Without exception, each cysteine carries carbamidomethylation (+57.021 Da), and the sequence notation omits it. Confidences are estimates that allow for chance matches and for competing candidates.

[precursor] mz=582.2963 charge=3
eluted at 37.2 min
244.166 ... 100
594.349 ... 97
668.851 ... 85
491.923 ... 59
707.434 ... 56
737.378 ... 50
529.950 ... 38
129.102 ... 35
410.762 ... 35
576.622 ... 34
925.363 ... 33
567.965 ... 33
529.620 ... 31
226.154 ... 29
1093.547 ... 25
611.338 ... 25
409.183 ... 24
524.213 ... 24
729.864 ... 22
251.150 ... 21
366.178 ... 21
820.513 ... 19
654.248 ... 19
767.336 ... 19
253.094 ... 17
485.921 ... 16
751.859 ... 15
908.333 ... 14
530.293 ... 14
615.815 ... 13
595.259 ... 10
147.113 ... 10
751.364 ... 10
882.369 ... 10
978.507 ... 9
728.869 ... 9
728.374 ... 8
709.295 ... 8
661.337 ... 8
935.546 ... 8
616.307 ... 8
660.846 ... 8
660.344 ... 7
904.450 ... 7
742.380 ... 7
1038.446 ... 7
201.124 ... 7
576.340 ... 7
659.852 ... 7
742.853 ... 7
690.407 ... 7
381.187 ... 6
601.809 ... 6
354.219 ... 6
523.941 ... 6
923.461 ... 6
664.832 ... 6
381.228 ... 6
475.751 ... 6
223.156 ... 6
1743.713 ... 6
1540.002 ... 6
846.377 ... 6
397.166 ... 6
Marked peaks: y1 at 147.11 | y2 at 244.17 | y3 at 381.23 | y5 at 594.35 | y6 at 707.43 | y6(2+) at 354.22 | y7 at 820.51 | y7(2+) at 410.76 | y8 at 935.55 | y11(2+) at 611.34 | y12(2+) at 668.85 | y13(2+) at 737.38 | y13(3+) at 491.92 | y14(3+) at 529.62 | b3 at 409.18 | b4 at 524.21 | b5 at 595.26 | b6 at 709.30 | b8 at 925.36 | b9 at 1038.45 | b13(2+) at 751.36 | y1-18 at 129.10 | y2-18 at 226.15 | y6-17 at 690.41 | y12-18(2+) at 659.85 | y12-17(2+) at 660.34 | y13-18(2+) at 728.37 | y13-17(2+) at 728.87 | b7-17(2+) at 397.17 | b8-17 at 908.33 | b13-17(2+) at 742.85 | a3 at 381.19 | prec-17(3+) at 576.62 | internal LH-28 at 223.16 | internal LH at 251.15 | internal HD at 253.09 | internal LHD at 366.18 | y14(3+) iso1 at 529.95 | y12-17(2+) iso1 at 660.85 | b13(2+) iso1 at 751.86
Leading candidate: (+43.01)-DLHDANTDLIGRHPK
Match probability: 99%
Elemental formula: C73H117N25O25
Calculated mass: 1743.8652 Da
Mass error: +1.0 ppm
Share of listed intensity explained: 79%
Bond coverage: 13 of 14
Protein match: Monocarboxylate transporter 1 (SLC16A1, P53985)
Location: 225-239
Protein's organism: Homo sapiens
Order taken from the database: G11-R12

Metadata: The sample was obtained from Homo sapiens. Proteins were subjected to digestion with trypsin. Ions fragmented via HCD.